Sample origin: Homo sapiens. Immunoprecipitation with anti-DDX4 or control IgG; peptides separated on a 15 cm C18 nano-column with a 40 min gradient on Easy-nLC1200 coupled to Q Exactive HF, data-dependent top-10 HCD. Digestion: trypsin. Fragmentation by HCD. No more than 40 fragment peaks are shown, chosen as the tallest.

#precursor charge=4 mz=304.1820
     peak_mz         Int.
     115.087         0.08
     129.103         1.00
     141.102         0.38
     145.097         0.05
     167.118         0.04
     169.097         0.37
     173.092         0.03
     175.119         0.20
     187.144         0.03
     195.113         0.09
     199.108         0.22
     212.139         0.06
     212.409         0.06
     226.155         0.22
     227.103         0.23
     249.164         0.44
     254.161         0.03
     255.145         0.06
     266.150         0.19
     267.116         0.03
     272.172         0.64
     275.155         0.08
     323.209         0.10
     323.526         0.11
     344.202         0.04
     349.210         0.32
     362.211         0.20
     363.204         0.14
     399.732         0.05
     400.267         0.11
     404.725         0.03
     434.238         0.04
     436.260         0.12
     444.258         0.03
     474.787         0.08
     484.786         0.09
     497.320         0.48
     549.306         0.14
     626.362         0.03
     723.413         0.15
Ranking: {"PAPPKPEPKPR": "98%"}
Chemical formula: C56H92N16O14 | Bond coverage: 9 of 10 | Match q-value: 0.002 | From protein: High mobility group nucleosome-binding domain-containing protein 3 (HMGN3, Q15651) | Position in protein: 34-44 | Taxon: Homo sapiens | Residues the ladder does not order: P1-A2
Interpreted peaks: 272.172 = y2, 497.320 = y4, 249.164 = y4 2+, 141.102 = a2, 169.097 = b2, 349.210 = y9 3+, 227.103 = internal-PE, 226.155 = internal-PK, 199.108 = internal-PE-CO, 362.211 = y6 2+, 175.119 = y1, 266.150 = b3, 723.413 = y6, 549.306 = internal-PPKPE, 363.204 = b4, 400.267 = y3, 323.209 = internal-PPK, 195.113 = internal-PP, 474.787 = y8 2+, 255.145 = y2-NH3, 167.118 = internal-PP-CO, 254.161 = y2-H2O, 626.362 = y5